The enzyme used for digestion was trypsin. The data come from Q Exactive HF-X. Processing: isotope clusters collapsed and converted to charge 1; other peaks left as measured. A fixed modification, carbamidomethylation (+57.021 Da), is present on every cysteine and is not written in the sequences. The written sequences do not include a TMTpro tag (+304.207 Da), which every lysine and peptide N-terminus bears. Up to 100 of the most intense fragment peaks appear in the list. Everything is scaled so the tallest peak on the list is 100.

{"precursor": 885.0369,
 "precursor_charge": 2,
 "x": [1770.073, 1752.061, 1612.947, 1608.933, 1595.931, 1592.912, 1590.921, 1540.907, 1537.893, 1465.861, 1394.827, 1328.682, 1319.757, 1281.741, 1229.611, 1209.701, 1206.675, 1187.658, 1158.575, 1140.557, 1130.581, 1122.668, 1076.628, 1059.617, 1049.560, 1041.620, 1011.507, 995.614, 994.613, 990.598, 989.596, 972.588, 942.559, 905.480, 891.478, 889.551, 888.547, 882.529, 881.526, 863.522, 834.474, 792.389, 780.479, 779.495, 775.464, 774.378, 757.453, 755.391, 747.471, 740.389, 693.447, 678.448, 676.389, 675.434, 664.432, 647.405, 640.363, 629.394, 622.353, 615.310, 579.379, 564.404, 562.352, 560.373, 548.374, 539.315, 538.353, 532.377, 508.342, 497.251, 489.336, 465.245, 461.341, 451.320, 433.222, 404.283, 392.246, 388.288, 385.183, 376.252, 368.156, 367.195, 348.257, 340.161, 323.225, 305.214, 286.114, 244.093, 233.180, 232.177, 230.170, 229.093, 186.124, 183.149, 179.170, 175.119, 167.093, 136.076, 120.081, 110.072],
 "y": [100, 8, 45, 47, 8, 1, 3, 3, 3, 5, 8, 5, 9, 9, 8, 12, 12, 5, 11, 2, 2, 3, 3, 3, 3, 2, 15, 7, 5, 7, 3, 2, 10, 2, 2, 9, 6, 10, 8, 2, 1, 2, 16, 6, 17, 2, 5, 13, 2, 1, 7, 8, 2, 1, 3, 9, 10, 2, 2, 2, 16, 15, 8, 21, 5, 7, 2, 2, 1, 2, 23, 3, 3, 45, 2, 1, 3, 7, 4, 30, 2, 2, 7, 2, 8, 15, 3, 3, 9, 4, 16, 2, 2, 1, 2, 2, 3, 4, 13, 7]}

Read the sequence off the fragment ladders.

The precursor appears at m/z 885.0369 with charge 2+; its neutral mass is 1768.059 Da.

Reading the y ions from the C-terminus, with water plus a proton (19.018) as the start:
y1 451.320: +432.302 = K(+304.21)
y2 564.404: +113.084 = L/I
y3 693.447: +129.043 = E
y4 780.479: +87.032 = S
y5 881.526: +101.047 = T
y6 994.613: +113.087 = L/I
y7 1122.668: +128.055 = Q
y8 1209.701: +87.033 = S
Last y ion to whole peptide (MH+): 559.37 = a gap that fits R + V, after taking off the terminal +304.21 (order open)

b series, N-terminal end first, starting from the mass of a proton (1.007):
b1 376.252: +375.245 = A with the terminal +304.21
b2 489.336: +113.084 = L/I
b3 560.373: +71.037 = A
b4 647.405: +87.032 = S
b5 775.464: +128.059 = Q
b6 888.547: +113.083 = L/I
b7 989.596: +101.049 = T
b8 1076.628: +87.032 = S
Step from the final b ion to the whole peptide (MH+ - H2O): 674.43 = a stretch of undetermined residues

Peptide: ALASQLTSELK | calculated mass: 1768.059 Da. Note that the steps do not separate L from I.

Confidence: firm
Ion assignments:
y1: 451.32
b1: 376.25
b2: 489.34
b3: 560.37
b5: 775.46
y4: 780.48
y2: 564.40
whole tag: 305.21
y8: 1209.70
b4: 647.41
y5: 881.53
a1: 348.26
y3: 693.45
b6: 888.55
y6: 994.61
b9-H2O: 1187.66
b5-H2O: 757.45
b7: 989.60
b8: 1076.63
y7: 1122.67
a2: 461.34
a5: 747.47
a3: 532.38
y5-H2O: 863.52
b4-H2O: 629.39
y3-H2O: 675.43